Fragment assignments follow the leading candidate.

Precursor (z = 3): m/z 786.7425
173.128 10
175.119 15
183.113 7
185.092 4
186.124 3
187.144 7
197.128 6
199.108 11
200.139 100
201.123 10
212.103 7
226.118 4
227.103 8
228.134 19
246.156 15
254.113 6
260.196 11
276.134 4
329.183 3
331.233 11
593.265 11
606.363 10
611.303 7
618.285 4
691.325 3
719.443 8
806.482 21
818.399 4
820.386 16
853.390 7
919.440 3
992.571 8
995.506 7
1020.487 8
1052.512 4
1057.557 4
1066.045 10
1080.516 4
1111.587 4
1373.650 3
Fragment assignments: [(260.20, "y2"), (331.23, "y3"), (606.36, "y5"), (719.44, "y6"), (806.48, "y7"), (992.57, "y9"), (1066.05, "y19(2+)"), (228.13, "b2"), (329.18, "b3"), (820.39, "b7"), (1080.52, "b9"), (200.14, "a2"), (1052.51, "a9"), (173.13, "internal-VT-CO"), (183.11, "internal-VT-H2O"), (201.12, "internal-VT"), (276.13, "internal-FQ")]
Suggested sequence: [+57.0215]-AVTGYRDPYTGQSVSLFQALK
Probability: 70%
Observed mass: 2357.206 Da

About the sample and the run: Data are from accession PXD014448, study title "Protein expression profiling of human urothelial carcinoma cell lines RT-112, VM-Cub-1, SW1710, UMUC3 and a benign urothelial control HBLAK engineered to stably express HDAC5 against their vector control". Organism(s): Homo sapiens. The peptides result from digestion with trypsin. The instrument was Q Exactive, and the fragmentation method was HCD.